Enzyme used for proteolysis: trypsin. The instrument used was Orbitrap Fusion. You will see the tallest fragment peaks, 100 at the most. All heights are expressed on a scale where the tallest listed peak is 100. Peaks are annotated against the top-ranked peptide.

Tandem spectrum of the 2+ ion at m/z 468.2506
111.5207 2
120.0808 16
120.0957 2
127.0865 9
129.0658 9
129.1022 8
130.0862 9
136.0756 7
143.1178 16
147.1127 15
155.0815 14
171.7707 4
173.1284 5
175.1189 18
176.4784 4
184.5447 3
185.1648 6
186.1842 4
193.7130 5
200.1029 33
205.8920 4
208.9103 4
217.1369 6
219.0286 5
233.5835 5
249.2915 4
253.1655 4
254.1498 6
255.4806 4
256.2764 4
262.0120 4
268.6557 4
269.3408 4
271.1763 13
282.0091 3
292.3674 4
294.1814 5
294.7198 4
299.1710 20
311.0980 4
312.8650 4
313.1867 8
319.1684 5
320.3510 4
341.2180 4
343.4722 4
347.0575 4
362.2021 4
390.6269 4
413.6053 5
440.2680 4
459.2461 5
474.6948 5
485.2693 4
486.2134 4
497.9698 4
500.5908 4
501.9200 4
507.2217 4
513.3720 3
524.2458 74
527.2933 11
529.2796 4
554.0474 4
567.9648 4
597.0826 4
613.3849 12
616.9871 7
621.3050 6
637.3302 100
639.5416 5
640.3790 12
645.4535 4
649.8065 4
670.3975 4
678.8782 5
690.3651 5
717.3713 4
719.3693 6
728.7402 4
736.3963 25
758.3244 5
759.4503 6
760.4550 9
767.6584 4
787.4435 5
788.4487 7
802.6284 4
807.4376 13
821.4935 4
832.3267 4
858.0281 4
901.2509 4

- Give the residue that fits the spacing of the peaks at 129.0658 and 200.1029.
  The gap is 71.0371, which matches alanine (A), residue mass 71.0371.

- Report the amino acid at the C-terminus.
  R = arginine.

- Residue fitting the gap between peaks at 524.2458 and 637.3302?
  The gap is 113.0844, which matches leucine or isoleucine (L/I), residue mass 113.0841.

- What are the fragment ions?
  175.12	y1
524.25	y4
637.33	y5
319.17	y5(2+)
736.40	y6
807.44	y7
129.07	b2
200.10	b3
299.17	b4
507.22	y4-NH3
719.37	y6-NH3
271.18	a4
459.25	precursor-H2O(2+)
341.22	AVLG internal
136.08	Y immonium

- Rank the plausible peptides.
  - GAAVLGYER: near certain